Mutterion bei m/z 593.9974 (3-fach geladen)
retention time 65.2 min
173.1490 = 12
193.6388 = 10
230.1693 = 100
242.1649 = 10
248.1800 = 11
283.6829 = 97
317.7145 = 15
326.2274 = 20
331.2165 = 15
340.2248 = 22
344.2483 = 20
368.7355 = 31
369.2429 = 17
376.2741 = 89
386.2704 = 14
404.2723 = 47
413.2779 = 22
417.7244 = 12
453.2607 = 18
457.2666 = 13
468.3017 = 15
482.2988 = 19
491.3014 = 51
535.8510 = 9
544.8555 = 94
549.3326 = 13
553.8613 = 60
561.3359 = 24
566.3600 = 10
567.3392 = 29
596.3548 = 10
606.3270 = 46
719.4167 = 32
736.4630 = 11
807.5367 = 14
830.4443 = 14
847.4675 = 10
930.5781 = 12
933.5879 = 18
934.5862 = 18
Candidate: [TMT6plex]-RPT[Phospho]LGVQLDDK[TMT6plex] - 0.99
Monoisotopic mass: 1778.9697 Da | Precursor mass error: +0.4 ppm | Share of listed intensity explained: 55% | Bonds covered: 8 of 10 | Precursor neutral mass: 1778.970 Da | Order not shown by the fragments: T3-G5
Annotation: {"b1++": 193.6388, "tag ion": 230.1693, "b2++": 242.1649, "b3-H3PO4++": 283.6829, "b4-H3PO4++": 340.2248, "b5-H3PO4++": 368.7355, "y1+": 376.2741, "b1+": 386.2704, "b5++": 417.7244, "b7-H3PO4++": 482.2988, "y2+": 491.3014, "prec-H3PO4+++": 561.3359, "b3-H3PO4+": 566.3600, "b9-H3PO4++": 596.3548, "y3+": 606.3270, "y4+": 719.4167, "b5-H3PO4+": 736.4630, "y5-NH3+": 830.4443, "y5+": 847.4675}

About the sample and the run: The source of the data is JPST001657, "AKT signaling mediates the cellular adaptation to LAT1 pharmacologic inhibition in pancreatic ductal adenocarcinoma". Sample species: Homo sapiens. Protein digestion was performed with trypsin. The measurements were made on Q Exactive.